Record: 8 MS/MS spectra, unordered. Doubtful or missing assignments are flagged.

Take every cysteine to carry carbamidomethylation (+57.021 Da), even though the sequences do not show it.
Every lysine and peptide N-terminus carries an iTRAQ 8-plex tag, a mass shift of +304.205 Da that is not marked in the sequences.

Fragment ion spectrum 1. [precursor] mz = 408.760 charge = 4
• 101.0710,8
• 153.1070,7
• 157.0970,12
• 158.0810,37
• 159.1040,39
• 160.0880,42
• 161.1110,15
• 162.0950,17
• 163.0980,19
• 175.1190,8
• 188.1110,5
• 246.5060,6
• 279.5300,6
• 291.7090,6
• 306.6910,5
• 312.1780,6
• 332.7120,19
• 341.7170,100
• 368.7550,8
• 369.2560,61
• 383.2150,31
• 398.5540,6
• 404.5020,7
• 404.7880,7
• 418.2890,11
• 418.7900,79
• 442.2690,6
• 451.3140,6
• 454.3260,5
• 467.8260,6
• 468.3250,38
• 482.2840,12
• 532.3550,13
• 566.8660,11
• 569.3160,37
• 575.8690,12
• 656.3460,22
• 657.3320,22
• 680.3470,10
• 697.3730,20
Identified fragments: 101.0710 = imm. Q | 175.1190 = y1 | 312.1780 = y2 | 369.2560 = b1^2+ | 383.2150 = y3 | 404.5020 = p-NH3^4+ | 418.7900 = b2^2+ | 468.3250 = b3^2+ | 482.2840 = y4 | 532.3550 = b4^2+ | 566.8660 = b5-H2O^2+ | 569.3160 = y5 | 575.8690 = b5^2+ | 680.3470 = y6-NH3 | 697.3730 = y6
Leading candidate: KVVQSVAHR, probability 99%
Modifications: only the fixed ones | Elemental formula: C58[13C]14H126N22[15N]2O18 | Monoisotopic mass: 1631.0092 Da | Backbone bonds with an ion: 8 of 8

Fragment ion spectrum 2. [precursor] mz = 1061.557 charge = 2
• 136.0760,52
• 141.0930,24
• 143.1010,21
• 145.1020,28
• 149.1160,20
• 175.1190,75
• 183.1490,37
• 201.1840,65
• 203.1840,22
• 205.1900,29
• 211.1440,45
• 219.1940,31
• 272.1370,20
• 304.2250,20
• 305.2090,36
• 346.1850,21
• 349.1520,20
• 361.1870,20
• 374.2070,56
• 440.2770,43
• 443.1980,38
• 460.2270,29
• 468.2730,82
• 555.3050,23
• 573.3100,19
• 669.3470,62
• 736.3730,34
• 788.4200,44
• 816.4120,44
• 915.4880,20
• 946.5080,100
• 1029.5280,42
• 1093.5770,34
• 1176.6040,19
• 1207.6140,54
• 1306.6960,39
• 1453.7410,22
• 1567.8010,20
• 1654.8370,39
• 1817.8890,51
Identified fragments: 136.0760 = imm. Y | 175.1190 = y1 | 183.1490 = int(PI-CO) | 211.1440 = int(PI) | 272.1370 = y2-NH3 | 346.1850 = y3 | 349.1520 = int(SNF) | 361.1870 = int(NFV) | 374.2070 = int(PIY) | 440.2770 = a1 | 443.1980 = y4-NH3 | 460.2270 = y4 | 468.2730 = b1 | 555.3050 = b2 | 573.3100 = y5 | 669.3470 = b3 | 736.3730 = y6 | 788.4200 = a4 | 816.4120 = b4 | 915.4880 = b5 | 946.5080 = y8 | 1029.5280 = b6 | 1093.5770 = y9 | 1176.6040 = b7 | 1207.6140 = y10 | 1306.6960 = y11 | 1453.7410 = y12 | 1567.8010 = y13 | 1654.8370 = y14
Leading candidate: YSNFVNFPIYLNGNR, probability 99%
Modifications: only the fixed ones | Elemental formula: C92[13C]7H144N25[15N]O26 | Monoisotopic mass: 2121.0950 Da | Backbone bonds with an ion: 12 of 14

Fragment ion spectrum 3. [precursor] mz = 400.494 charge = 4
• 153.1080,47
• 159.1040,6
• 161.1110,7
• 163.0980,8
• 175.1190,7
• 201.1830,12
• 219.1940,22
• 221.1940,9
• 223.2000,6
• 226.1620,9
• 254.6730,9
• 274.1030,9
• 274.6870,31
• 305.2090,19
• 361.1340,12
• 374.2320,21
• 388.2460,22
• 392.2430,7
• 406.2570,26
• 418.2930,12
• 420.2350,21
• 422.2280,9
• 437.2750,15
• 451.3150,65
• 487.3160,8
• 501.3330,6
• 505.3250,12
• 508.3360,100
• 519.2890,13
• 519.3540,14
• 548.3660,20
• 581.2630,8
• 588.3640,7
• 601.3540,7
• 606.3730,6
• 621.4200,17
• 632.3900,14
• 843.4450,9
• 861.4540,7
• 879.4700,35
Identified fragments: 226.1620 = y1^2+ | 254.6730 = y2^2+ | 274.1030 = int(TGD) | 305.2090 = tag ion | 361.1340 = int(STGD) | 406.2570 = b1 | 451.3150 = y1 | 501.3330 = b2-H2O | 508.3360 = y2 | 588.3640 = b3-H2O | 606.3730 = b3 | 621.4200 = y3 | 861.4540 = b6-H2O | 879.4700 = b6
Leading candidate: TISTGDVLGK, probability 99%
Modifications: only the fixed ones | Elemental formula: C56[13C]14H123N17[15N]2O22 | Monoisotopic mass: 1597.9500 Da | Backbone bonds with an ion: 6 of 9

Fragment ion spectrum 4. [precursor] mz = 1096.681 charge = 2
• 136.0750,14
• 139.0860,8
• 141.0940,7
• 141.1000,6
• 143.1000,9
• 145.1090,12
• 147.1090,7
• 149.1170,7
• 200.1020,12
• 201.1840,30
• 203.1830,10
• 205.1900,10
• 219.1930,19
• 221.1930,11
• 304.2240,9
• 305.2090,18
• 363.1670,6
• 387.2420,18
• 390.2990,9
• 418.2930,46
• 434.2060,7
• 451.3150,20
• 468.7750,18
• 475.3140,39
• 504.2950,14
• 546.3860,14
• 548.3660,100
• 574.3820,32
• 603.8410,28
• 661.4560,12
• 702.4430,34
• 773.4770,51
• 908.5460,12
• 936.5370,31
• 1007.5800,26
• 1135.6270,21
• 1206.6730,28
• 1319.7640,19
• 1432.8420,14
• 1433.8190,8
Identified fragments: 136.0750 = imm. Y | 200.1020 = int(QA) | 305.2090 = tag ion | 390.2990 = a1 | 418.2930 = b1 | 451.3150 = y1 | 475.3140 = b2 | 546.3860 = a3 | 548.3660 = y2 | 574.3820 = b3 | 661.4560 = y3 | 702.4430 = b4 | 773.4770 = b5 | 908.5460 = a6 | 936.5370 = b6 | 1007.5800 = b7 | 1135.6270 = b8 | 1206.6730 = b9 | 1319.7640 = b10 | 1432.8420 = b11
Leading candidate: LGVQAYAQALLVIPK, probability 99%
Modifications: only the fixed ones | Elemental formula: C89[13C]14H174N24[15N]2O25 | Monoisotopic mass: 2191.3554 Da | Backbone bonds with an ion: 14 of 14

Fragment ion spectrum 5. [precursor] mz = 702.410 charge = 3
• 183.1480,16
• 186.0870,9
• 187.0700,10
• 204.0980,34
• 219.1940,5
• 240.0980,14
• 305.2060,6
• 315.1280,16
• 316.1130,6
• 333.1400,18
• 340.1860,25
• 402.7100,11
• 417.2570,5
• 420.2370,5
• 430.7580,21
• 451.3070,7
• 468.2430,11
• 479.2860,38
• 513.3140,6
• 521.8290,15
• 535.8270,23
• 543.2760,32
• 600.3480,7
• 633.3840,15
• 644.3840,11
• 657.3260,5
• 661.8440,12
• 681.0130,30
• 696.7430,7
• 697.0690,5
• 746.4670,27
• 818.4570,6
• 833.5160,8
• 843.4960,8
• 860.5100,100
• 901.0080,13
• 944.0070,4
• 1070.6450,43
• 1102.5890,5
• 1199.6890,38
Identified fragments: 417.2570 = y4^2+ | 420.2370 = b1 | 644.3840 = y9^2+ | 696.7430 = p-NH3^3+ | 818.4570 = b5 | 833.5160 = y4 | 843.4960 = y13^2+ | 1102.5890 = b8
Leading candidate: DGILDVANVAPEKR, probability 90%
Modifications: only the fixed ones | Elemental formula: C78[13C]14H157N25[15N]2O28 | Monoisotopic mass: 2104.2102 Da | Backbone bonds with an ion: 4 of 13

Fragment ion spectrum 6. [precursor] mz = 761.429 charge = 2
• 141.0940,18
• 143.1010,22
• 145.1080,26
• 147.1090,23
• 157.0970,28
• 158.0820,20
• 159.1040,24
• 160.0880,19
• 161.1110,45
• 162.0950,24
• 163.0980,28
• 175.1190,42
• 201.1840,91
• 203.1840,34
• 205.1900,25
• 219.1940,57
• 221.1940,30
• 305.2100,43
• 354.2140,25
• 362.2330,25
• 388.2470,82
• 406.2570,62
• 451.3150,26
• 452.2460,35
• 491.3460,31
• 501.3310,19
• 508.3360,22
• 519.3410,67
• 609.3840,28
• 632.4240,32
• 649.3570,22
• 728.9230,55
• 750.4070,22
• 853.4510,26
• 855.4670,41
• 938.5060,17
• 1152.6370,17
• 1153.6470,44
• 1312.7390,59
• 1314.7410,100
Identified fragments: 305.2100 = tag ion | 451.3150 = y1 | 452.2460 = b1 | 508.3360 = y2 | 609.3840 = y3 | 649.3570 = b3-CH4SO | 750.4070 = b4-CH4SO
Leading candidate: M(+15.99)FNTVTGK, probability 80%; or TLM(+15.99)PGGVSSPVR selected as M+1, probability 5%

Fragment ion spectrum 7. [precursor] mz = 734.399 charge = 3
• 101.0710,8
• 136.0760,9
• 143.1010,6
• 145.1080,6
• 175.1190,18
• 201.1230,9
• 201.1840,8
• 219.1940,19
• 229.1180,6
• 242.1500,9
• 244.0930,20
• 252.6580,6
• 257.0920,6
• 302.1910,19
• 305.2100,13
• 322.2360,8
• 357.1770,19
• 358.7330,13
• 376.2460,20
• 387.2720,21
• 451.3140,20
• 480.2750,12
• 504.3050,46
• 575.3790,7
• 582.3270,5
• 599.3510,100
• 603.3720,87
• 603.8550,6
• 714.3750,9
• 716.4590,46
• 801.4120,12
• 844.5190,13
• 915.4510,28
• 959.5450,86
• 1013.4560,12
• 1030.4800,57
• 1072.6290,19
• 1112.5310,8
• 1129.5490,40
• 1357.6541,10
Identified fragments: 101.0710 = imm. Q | 175.1190 = y1 | 201.1230 = int(DI-CO) | 229.1180 = int(DI) | 242.1500 = int(LQ) | 244.0930 = int(QD) | 305.2100 = tag ion | 357.1770 = int(LQD) | 376.2460 = b1 | 387.2720 = y3 | 504.3050 = b2 | 575.3790 = a3 | 582.3270 = y5-NH3 | 599.3510 = y5 | 603.3720 = b3 | 714.3750 = y6 | 716.4590 = b4 | 801.4120 = y7 | 844.5190 = b5 | 915.4510 = y8 | 959.5450 = b6 | 1013.4560 = y9-NH3 | 1030.4800 = y9 | 1072.6290 = b7 | 1112.5310 = y10-NH3 | 1129.5490 = y10 | 1357.6541 = y12
Leading candidate: AQVLQDIVDNSDPDVLR, probability 99%
Modifications: only the fixed ones | Elemental formula: C87[13C]7H157N26[15N]O33 | Monoisotopic mass: 2200.1642 Da | Backbone bonds with an ion: 14 of 16

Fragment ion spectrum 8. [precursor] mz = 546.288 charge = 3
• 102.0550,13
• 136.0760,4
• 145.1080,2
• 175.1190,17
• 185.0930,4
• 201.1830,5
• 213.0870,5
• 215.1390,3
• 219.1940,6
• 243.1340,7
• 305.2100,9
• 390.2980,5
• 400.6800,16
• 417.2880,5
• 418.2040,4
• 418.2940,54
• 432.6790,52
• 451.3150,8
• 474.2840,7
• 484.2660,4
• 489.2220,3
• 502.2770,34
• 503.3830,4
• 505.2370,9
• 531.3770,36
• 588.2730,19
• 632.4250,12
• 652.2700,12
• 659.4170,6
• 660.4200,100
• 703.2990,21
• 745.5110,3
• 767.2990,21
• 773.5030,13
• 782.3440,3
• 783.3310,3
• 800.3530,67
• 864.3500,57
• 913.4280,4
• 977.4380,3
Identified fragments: 102.0550 = imm. E | 175.1190 = y1 | 185.0930 = int(PD-CO) | 213.0870 = int(PD) | 215.1390 = int(LE-CO) | 243.1340 = int(LE) | 305.2100 = tag ion | 390.2980 = a1 | 400.6800 = y7-CH4SO^2+ | 418.2040 = y3 | 418.2940 = b1 | 432.6790 = y7^2+ | 489.2220 = y8^2+ | 503.3830 = a2 | 505.2370 = y4 | 531.3770 = b2 | 588.2730 = y5-CH4SO | 632.4250 = a3 | 652.2700 = y5 | 660.4200 = b3 | 703.2990 = y6-CH4SO | 745.5110 = a4 | 767.2990 = y6 | 773.5030 = b4 | 800.3530 = y7-CH4SO | 864.3500 = y7 | 977.4380 = y8
Leading candidate: LLELPDM(+15.99)SNER, probability 99%
Modifications: oxidation on M7 | Elemental formula: C62[13C]7H117N18[15N]O24S | Monoisotopic mass: 1635.8445 Da | Backbone bonds with an ion: 9 of 10

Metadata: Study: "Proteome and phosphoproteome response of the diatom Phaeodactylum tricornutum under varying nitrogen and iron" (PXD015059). Sampled organism(s): Phaeodactylum tricornutum. Digestion was done with trypsin. Note that the instrument was LTQ Orbitrap Velos.